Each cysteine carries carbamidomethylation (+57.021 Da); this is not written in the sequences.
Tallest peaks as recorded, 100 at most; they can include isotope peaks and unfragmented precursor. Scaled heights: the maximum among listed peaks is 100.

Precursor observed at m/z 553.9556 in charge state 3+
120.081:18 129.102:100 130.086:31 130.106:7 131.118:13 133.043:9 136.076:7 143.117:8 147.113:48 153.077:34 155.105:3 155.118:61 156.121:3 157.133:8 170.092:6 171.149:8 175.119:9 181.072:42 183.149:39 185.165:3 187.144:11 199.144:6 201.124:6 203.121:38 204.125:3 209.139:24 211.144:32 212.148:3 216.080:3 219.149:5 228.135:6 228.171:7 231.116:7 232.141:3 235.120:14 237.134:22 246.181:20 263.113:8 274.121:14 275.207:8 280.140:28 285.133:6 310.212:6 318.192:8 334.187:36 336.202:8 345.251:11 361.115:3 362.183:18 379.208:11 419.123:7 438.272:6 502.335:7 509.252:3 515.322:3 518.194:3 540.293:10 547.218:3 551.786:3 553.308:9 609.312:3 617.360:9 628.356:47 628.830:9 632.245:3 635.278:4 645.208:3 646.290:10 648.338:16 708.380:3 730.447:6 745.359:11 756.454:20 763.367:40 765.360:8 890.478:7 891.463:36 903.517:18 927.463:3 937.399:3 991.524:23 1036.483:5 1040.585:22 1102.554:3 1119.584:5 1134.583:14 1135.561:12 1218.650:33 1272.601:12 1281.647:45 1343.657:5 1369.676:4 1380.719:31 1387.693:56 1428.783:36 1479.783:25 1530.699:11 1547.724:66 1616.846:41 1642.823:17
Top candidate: (carb)-HVVFGSVKDGMDVVK
Match probability: 0.90
Molecular formula: C73H118N20O22S | Theoretical neutral mass: 1658.8450 Da | Share of listed intensity explained: 36% | Backbone bonds with an ion: 10 of 14 | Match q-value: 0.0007 | Protein: Peptidyl-prolyl cis-trans isomerase (NEMVEDRAFT_v1g237586, A7SXN2) | Neutral mass: 1658.845 Da
Peaks accounted for:
y1: 147.113
y2: 246.181
y3: 345.251
y6: 648.338
y7: 763.367
y8: 891.463
y11: 1134.583
y12: 1281.647
y13: 1380.719
y14: 1479.783
b1: 181.072
b2: 280.140
b3: 379.208
y1-H2O: 129.102
y1-NH3: 130.086
y2-H2O: 228.171
y7-H2O: 745.359
a1: 153.077
int DGMD: 419.123
F immonium: 120.081
y1-H2O M+1: 130.106

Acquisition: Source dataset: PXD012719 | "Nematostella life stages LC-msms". Sample from Nematostella vectensis. The protease here was trypsin. Data acquired on Q Exactive. The software merged each recognised isotope cluster into one peak at charge 1.